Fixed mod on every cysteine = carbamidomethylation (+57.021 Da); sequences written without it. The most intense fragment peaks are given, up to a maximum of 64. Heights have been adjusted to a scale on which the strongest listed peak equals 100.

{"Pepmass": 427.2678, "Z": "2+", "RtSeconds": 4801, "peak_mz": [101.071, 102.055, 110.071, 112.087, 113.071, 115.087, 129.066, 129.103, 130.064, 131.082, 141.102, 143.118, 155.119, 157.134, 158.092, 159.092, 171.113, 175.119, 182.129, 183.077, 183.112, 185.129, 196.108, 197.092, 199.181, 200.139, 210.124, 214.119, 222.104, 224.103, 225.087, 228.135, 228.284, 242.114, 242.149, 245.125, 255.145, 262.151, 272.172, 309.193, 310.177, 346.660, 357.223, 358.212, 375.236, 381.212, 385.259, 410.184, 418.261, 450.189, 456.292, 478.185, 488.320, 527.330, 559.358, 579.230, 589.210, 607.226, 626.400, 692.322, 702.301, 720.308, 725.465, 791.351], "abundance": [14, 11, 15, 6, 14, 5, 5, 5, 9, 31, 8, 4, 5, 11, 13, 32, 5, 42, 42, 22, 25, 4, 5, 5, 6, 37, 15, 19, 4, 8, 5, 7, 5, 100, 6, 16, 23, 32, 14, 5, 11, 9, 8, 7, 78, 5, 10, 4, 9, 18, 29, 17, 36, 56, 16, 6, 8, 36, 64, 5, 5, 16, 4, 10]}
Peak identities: 175.119 = y1 +R | 272.172 = y2 +P | 385.259 = y3 +L | 456.292 = y4 +A | 527.330 = y5 +A | 626.400 = y6 +V | 725.465 = y7 +V | 228.135 = b2 +QV | 158.092 = y1-NH3 | 255.145 = y2-NH3 | 210.124 = b2-H2O | 309.193 = b3-H2O | 310.177 = b3-NH3 | 381.212 = b4-NH3 | 101.071 = a1 | 200.139 = a2 | 418.261 = precursor-H2O++ | 242.149 = internal VAA | 112.087 = imm(R-NH3)
Candidate sequences: {"QVVAALPR": "secure"}
Modified residues: none | Cleavages seen: 7 of 7 | Protein: Vitellogenin (A0A8R2M827) | Position in protein: 533-540 | Taxon: Bombyx mori | Residues whose order the peaks leave open: none

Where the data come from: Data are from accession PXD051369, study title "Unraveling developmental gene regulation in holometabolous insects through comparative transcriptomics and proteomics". Organism of origin: Bombyx mori. Experimental condition: material: whole animal; time: egg, freshly laid (white); stage: egg. The digest was prepared with trypsin. Acquired on Orbitrap Exploris 480 with HCD.